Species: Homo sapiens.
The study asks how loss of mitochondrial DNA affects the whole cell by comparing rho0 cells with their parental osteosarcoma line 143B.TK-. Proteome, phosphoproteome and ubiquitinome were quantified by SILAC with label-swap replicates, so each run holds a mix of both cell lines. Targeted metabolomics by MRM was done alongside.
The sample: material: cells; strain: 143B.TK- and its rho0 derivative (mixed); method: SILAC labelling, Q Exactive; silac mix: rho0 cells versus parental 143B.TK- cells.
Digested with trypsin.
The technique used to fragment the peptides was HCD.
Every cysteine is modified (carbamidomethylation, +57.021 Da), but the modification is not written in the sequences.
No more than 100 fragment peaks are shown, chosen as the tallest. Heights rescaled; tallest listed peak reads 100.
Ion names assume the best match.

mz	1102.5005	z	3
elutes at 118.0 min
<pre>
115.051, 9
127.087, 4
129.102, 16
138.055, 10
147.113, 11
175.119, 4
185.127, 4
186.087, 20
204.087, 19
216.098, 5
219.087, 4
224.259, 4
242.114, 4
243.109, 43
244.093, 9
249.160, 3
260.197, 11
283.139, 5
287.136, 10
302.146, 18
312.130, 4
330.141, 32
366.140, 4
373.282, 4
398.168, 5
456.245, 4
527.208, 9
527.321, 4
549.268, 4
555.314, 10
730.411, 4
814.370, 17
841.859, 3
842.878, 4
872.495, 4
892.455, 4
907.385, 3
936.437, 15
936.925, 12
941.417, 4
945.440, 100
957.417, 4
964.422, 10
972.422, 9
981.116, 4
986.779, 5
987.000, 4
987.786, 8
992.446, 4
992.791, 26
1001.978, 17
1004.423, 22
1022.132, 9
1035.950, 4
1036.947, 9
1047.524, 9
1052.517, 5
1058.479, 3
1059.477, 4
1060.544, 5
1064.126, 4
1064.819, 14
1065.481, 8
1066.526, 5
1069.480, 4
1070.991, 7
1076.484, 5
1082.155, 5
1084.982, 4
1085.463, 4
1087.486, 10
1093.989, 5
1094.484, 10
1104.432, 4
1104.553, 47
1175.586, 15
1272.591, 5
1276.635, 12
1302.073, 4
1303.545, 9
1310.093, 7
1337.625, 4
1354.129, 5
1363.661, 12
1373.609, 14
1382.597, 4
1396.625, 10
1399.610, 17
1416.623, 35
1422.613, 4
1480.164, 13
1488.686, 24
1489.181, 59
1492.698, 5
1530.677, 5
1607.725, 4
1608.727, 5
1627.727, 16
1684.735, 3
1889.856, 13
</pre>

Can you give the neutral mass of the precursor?
Subtract 1.00728 from the m/z and multiply the result by 3: 3304.480 Da.

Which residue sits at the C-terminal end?
Lysine, symbol K.

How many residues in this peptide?
It contains 32 residues.

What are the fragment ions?
147.11 y1, 260.20 y2, 373.28 y3, 730.41 y6, 1047.52 y9, 1104.55 y10, 1175.59 y11, 1276.64 y12, 1363.66 y13, 1492.70 y14, 1607.73 y15, 1889.86 y18, 945.44 y18^2, 1001.98 y19^2, 1396.63 y26^2, 1488.69 y28^2, 115.05 b1, 186.09 b2, 243.11 b3, 330.14 b4, 1303.55 b13, 1416.62 b14, 907.39 b18^2, 129.10 y1-H2O, 936.44 y18-H2O^2, 936.93 y18-NH3^2, 1480.16 y28-NH3^2, 312.13 b4-H2O, 1399.61 b14-NH3, 302.15 a4, 216.10 int AGS, 242.11 int GSP, 244.09 int DQ, 283.14 int PGQ, 398.17 int PGQD, 456.25 int NDIL, 527.21 int PGQDE, 1489.18 y28^2+i, 1608.73 y15+i

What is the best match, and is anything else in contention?
- [+43.0058]-AAGSPSSSDQDEKLPGQDESTAGTSEQNDILK | confident

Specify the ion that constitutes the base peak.
m/z 945.440 is assigned as y18^2, that is, the last 18 residues (PGQDESTAGTSEQNDILK), charge 2+.